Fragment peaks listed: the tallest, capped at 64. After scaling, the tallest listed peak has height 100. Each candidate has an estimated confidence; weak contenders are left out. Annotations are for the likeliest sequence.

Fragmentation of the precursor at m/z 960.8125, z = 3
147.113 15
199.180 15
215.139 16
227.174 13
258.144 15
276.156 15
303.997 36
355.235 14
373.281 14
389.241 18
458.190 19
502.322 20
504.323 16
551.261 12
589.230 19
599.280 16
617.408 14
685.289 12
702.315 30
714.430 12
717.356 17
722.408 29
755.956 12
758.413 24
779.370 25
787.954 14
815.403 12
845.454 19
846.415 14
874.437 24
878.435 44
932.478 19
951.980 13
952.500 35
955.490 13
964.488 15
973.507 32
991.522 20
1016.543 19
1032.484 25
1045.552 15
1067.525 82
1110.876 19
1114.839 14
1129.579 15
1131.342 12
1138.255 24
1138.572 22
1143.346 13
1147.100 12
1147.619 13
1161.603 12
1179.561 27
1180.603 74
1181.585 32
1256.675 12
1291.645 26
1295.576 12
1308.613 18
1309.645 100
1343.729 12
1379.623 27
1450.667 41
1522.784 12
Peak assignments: y11 at 1309.645 | y9 at 1067.525 | y10 at 1180.603 | y8 at 952.500 | b9 at 973.507 | y6 at 722.408 | y11-H2O at 1291.645 | b8 at 874.437 | y4 at 502.322 | y3 at 389.241 | y2-H2O at 258.144 | y1 at 147.113 | y2 at 276.156 | a2 at 199.180 | b3 at 355.235 | b2 at 227.174 | b9-H2O at 955.490 | y13 at 1522.784
First choice: LLQTSMEAVAGQENVEIDTEGYLLEK, probability 99%
PTMs: none
Elemental formula: C124H202N30O46S
Calculated mass: 2879.4110 Da
Precursor error: +1.6 ppm
Matched intensity: 39%
Bonds covered: 14 of 25
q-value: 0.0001
From protein: Rod outer segment membrane protein 1a isoform X1 (rom1a, A0AC58JI60)
Position in protein: 285-310
Neutral mass: 2879.416 Da
Order taken from the database: T4-A8, A10-E13, N14-V15, T19-E20, G21-Y22

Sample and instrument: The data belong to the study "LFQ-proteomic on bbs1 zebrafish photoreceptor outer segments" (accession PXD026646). Sample origin: Danio rerio. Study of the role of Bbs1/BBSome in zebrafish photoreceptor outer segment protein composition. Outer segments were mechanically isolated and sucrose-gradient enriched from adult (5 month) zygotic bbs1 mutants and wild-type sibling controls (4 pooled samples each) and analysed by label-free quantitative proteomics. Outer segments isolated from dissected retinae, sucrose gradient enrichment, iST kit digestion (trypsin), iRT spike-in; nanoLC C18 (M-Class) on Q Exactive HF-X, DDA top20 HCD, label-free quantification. The sample: material: photoreceptor outer segments (retina); genotype: bbs1 knockout; time: adult, 5 months; extract: sucrose gradient enriched outer segments. Proteolysis was carried out with trypsin. The spectra were recorded with HCD fragmentation.